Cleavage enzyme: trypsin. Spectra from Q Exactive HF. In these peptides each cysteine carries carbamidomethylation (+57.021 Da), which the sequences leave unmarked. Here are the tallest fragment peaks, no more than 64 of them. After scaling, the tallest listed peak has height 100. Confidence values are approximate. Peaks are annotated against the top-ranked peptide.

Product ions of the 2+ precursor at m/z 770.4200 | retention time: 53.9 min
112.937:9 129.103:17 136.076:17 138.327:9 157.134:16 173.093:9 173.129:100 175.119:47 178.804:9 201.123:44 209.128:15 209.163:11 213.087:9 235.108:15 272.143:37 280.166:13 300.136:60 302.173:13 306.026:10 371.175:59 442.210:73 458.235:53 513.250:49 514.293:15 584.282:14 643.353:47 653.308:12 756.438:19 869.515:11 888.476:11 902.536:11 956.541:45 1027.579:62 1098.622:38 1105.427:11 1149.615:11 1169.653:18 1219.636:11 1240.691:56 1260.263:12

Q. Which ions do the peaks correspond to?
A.
175.119: y1 +R
458.235: y4 +PAD
643.353: y6 +GK
756.438: y7 +L
869.515: y8 +I
956.541: y9 +S
1027.579: y10 +A
514.293: y10²⁺
1098.622: y11 +A
1169.653: y12 +A
1240.691: y13 +A
300.136: b2 +[+26.0157]-LC
371.175: b3 +A
442.210: b4 +A
513.250: b5 +A
584.282: b6 +A
653.308: b7-H2O
272.143: a2
173.129: internal SI-CO
201.123: internal SI

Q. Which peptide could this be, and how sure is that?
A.
1. [+26.0157]-LCAAAASILGKPADR [90%]

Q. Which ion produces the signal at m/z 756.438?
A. m/z 756.438 is labelled y7, which refers to the last 7 residues (LGKPADR), charge 1+.

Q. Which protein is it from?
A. D-dopachrome decarboxylase (DDT, P30046), residues 23 to 37 (other genes whose proteins hold it: 1).